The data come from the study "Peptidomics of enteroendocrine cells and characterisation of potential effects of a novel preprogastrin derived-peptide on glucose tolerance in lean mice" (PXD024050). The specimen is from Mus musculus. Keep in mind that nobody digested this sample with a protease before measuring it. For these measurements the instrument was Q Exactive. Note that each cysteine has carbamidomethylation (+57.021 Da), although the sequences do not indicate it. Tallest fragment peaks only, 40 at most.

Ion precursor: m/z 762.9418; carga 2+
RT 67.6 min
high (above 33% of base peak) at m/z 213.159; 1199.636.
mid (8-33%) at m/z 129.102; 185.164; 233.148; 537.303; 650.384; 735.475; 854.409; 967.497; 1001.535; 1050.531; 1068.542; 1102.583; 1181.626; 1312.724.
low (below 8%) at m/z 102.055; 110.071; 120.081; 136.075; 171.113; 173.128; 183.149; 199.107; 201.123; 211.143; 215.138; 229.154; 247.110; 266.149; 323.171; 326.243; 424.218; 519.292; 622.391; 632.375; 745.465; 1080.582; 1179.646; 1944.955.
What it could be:
  VLLPTGNQRAELTL	highly likely
Calculated monoisotopic mass: 1523.8671 Da; Precursor error: +1.2 ppm; Matched intensity: 56%; Backbone bonds with an ion: 6 of 13; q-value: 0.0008; Precursor neutral mass: 1523.869 Da; Order not shown by the fragments: V1-L2, G6-E11, T13-L14
What each peak is: imm. E 102.055 | int(PT-CO) 171.113 | int(LP-CO) 183.149 | a2 185.164 | int(PT) 199.107 | int(LP) 211.143 | b2 213.159 | y2-H2O 215.138 | y2 233.148 | b3 326.243 | y9 1001.535 | y10 1102.583 | b11 1179.646 | y11-H2O 1181.626 | y11 1199.636 | y12 1312.724